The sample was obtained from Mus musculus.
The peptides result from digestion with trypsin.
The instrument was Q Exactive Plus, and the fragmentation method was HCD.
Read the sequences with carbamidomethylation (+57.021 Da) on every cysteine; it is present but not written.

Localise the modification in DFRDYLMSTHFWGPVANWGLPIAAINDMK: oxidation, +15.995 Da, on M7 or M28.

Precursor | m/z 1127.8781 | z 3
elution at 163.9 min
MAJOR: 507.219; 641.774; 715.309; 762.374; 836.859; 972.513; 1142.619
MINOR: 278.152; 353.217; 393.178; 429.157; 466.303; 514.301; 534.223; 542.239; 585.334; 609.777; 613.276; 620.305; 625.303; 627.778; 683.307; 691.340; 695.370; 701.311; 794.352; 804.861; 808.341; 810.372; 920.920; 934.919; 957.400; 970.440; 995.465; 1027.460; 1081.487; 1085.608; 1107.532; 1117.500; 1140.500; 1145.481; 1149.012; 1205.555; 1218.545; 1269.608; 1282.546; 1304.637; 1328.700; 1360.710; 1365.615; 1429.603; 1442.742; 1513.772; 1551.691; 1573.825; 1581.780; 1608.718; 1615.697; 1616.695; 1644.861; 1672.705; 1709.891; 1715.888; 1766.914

The site turns out to be M7: DFRDYLM(ox)STHFWGPVANWGLPIAAINDMK. What is seen for y4 at 507.219, y9 at 972.513 and y11 at 1142.619 fits M7 and does not fit M28.

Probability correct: 0.99
Fragment ions: 278.152 [y2] | 353.217 [internal PIAA] | 393.178 [y3] | 466.303 [internal PIAAI] | 507.219 [y4] | 534.223 [b4] | 620.305 [y5] | 625.303 [internal PVANWG] | 641.774 [b10(2+)] | 691.340 [y6] | 715.309 [b11(2+)] | 762.374 [y7] | 808.341 [b12(2+)] | 810.372 [b6] | 836.859 [b13(2+)] | 934.919 [b15(2+)] | 957.400 [b7] | 970.440 [b16(2+)] | 972.513 [y9] | 1027.460 [b17(2+)] | 1081.487 [b9-64] | 1085.608 [y10] | 1140.500 [b19-17(2+)] | 1142.619 [y11] | 1145.481 [b9] | 1149.012 [b19(2+)] | 1205.555 [b20(2+)] | 1218.545 [b10-64] | 1282.546 [b10] | 1328.700 [y12] | 1365.615 [b11-64] | 1429.603 [b11] | 1442.742 [y13] | 1513.772 [y14] | 1551.691 [b12-64] | 1608.718 [b13-64] | 1615.697 [b12] | 1616.695 [b12 iso1] | 1672.705 [b13] | 1709.891 [y16] | 1766.914 [y17]